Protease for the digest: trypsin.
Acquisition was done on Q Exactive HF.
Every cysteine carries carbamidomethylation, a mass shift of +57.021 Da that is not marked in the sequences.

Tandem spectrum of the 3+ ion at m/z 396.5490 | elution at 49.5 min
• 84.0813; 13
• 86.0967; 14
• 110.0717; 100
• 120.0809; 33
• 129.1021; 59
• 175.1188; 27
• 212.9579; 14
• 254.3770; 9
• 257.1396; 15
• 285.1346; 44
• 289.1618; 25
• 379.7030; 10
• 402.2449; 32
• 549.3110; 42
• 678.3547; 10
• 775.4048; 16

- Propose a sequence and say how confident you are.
  HFKPEFLNR
Assignment confidence: 99%

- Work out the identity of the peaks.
  84.0813 [immonium K-NH3] | 86.0967 [immonium L/I] | 110.0717 [immonium H] | 120.0809 [immonium F] | 175.1188 [y1] | 257.1396 [a2] | 285.1346 [b2] | 289.1618 [y2] | 402.2449 [y3] | 549.3110 [y4] | 678.3547 [y5] | 775.4048 [y6]

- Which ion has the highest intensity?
  m/z 110.0717 is due to immonium H, that is, the immonium ion of histidine.

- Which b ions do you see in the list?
  b2.